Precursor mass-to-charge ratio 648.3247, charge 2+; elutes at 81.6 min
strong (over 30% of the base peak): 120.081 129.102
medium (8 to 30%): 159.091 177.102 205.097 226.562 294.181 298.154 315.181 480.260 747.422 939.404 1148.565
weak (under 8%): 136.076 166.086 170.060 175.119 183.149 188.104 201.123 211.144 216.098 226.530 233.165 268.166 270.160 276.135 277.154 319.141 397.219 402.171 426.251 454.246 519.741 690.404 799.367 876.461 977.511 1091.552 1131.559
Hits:
- FGNTEGPIWKF | 99%
PTMs: none
Monoisotopic mass: 1294.6346 Da
Bonds covered: 9 of 10
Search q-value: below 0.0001
Protein: Fibronectin type-III domain-containing protein (Ferpe_1845, H9UEF3)
Protein positions: 631-641
Protein's organism: Fervidobacterium pennivorans
Precursor neutral mass: 1294.635 Da
Specificity: one end was not made by the enzyme
Stretches of unproven order: P7-I8
Assignments:
ion	m/z
y1+	166.086
y2+	294.181
y3+	480.260
y5+	690.404
y6+	747.422
y7+	876.461
y8+	977.511
y9+	1091.552
y10+	1148.565
b2+	205.097
b3+	319.141
y2-NH3+	277.154
b8-NH3+	799.367
a2+	177.102
int. PI-CO	183.149
int. NT-CO	188.104
int. PI	211.144
int. NT	216.098
int. GPI	268.166
int. WK	315.181
int. GPIW	454.246
imm. F	120.081
imm. W	159.091

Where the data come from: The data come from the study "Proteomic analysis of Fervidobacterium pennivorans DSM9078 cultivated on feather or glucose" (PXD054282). The biological material was derived from Fervidobacterium pennivorans DSM 9078. The sample: strain: DSM 9078; genome: CP003260. Digestion protease: trypsin. For these measurements the instrument was Orbitrap Exploris 480.